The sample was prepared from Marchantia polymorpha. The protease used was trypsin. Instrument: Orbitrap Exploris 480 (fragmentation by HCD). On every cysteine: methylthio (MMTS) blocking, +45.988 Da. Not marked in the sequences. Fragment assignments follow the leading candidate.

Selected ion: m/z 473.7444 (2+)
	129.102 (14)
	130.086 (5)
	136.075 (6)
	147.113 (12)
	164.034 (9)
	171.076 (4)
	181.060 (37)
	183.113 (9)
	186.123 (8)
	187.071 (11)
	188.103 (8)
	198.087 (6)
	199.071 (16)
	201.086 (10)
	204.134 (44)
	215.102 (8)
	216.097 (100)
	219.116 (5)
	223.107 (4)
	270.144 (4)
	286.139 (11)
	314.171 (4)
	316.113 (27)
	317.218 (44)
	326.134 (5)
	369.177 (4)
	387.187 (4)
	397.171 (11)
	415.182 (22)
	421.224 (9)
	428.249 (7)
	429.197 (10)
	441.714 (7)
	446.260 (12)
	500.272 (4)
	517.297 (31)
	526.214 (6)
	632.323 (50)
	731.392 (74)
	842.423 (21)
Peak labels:
147.113	y1+
204.134	y2+
317.218	y3+
446.260	y4+
517.297	y5+
632.323	y6+
731.392	y7+
216.097	b2+
129.102	y1-H2O+
130.086	y1-NH3+
186.123	y2-H2O+
428.249	y4-H2O+
500.272	y5-NH3+
842.423	y8-NH3+
421.224	y8-H2O++
198.087	b2-H2O+
199.071	b2-NH3+
188.103	a2+
187.071	int(DA)
201.086	int(AE)
215.102	int(VD)
286.139	int(VDA)
314.171	int(AEL)
316.113	int(DAE)
415.182	int(VDAE)
429.197	int(DAEL)
Sequences that fit:
#1 SQVDAELGK 99%
Modified residues: none
Theoretical neutral mass: 945.4767 Da
Protein match: C2 domain-containing protein (AXG93_879s1070, A0A176WS12)
Position in protein: 1303-1311
Protein's organism: Marchantia polymorpha